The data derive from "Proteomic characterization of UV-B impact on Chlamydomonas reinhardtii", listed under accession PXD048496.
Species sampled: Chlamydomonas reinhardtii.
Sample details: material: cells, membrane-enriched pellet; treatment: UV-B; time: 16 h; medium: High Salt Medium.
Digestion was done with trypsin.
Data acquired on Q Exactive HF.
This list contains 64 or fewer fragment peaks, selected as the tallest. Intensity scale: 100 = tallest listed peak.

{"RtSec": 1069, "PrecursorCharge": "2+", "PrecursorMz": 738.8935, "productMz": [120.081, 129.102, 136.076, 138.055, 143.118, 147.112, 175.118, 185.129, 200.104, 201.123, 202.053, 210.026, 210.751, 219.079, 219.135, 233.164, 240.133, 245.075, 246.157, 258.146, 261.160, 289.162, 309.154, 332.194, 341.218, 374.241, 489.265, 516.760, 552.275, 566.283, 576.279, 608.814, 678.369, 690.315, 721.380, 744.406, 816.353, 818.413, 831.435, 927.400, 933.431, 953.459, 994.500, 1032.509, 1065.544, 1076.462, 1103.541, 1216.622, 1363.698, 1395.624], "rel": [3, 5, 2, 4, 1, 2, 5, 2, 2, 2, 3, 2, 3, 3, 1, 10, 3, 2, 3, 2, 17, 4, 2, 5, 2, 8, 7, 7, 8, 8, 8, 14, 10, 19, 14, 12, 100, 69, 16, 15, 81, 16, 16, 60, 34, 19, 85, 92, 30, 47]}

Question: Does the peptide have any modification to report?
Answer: No modification to report.

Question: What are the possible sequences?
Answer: IFLAVDKNTGENR
Estimated confidence: high, 99%

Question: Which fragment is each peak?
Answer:
Imm-F	120.081
y1	175.118
int(LA)	185.129
a2	233.164
b2	261.160
y2	289.162
int(FLA)	332.194
b3	374.241
y9^2	516.760
y10^2	552.275
y5	576.279
y11^2	608.814
y6	690.315
y7	818.413
y8	933.431
y9	1032.509
y10	1103.541
y11	1216.622
y12	1363.698

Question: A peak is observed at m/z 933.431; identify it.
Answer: The identity of the m/z 933.431 peak is y8: the last 8 residues (DKNTGENR), charge 1+.

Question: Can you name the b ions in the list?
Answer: b2 and b3.

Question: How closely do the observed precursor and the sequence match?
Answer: Calc. m/z 738.8939, error -0.5 ppm.